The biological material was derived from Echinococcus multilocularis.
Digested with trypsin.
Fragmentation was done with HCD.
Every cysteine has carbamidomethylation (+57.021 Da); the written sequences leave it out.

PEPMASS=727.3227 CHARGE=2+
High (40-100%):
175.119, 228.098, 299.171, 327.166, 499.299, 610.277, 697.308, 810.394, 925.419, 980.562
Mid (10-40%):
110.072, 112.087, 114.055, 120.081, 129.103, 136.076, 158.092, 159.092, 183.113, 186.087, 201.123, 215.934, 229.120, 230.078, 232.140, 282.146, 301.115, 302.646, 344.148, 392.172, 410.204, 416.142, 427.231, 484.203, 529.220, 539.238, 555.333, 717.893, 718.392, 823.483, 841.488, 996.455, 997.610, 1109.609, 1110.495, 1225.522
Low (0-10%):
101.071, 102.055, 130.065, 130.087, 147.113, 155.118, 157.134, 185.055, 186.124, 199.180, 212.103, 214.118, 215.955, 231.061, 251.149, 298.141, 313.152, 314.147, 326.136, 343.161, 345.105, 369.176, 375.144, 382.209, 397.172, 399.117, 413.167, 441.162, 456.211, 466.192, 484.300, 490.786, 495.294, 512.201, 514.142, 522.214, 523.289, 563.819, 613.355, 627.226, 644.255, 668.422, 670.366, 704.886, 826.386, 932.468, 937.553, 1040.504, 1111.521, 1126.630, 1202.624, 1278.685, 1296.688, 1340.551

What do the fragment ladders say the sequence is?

Charge 2+ and m/z 727.3227 put the neutral mass of the precursor at 1452.631 Da.

y ladder from the C-terminus, baseline water + proton = 19.018:
y1 175.119: +156.101 = R
y2 232.140: +57.021 = G
y3 392.172: +160.032 = C(+57.02)
y4 539.238: +147.066 = F
y5 610.277: +71.039 = A
y6 697.308: +87.031 = S
y7 810.394: +113.086 = L/I
y8 925.419: +115.025 = D
y9 996.455: +71.036 = A
y10 1110.495: +114.040 = N
y11 1225.522: +115.027 = D
y12 1340.551: +115.029 = D
Intact peptide (MH+) less the final y ion: 113.09 = L/I

Take a proton (1.007) as the start and read the b series from the N-terminus:
b2 229.120: +228.113 = tentatively D + L/I, or E + V, or M + P, order unknown
b3 344.148: +115.028 = D
b5 529.220: +185.072 = tentatively A + N, or G + Q, order unknown
b6 644.255: +115.035 = D

matched_peptide = LDDNADLSAFCGR; calculated_mass = 1452.630 Da. The steps do not tell L from I, so the letters chosen there are not shown by the ladders.

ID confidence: confident, 99%
Marked peaks: [(175.12, "y1"), (232.14, "y2"), (392.17, "y3"), (539.24, "y4"), (610.28, "y5"), (697.31, "y6"), (810.39, "y7"), (925.42, "y8"), (996.46, "y9"), (1110.50, "y10"), (1225.52, "y11"), (1340.55, "y12"), (229.12, "b2"), (344.15, "b3"), (529.22, "b5"), (644.26, "b6"), (158.09, "y1-NH3"), (375.14, "y3-NH3"), (522.21, "y4-NH3"), (326.14, "b3-H2O"), (441.16, "b4-NH3"), (512.20, "b5-NH3"), (627.23, "b6-NH3"), (201.12, "a2"), (301.12, "internal DNA"), (345.11, "internal DDN"), (416.14, "internal DDNA"), (112.09, "immonium R-NH3"), (120.08, "immonium F")]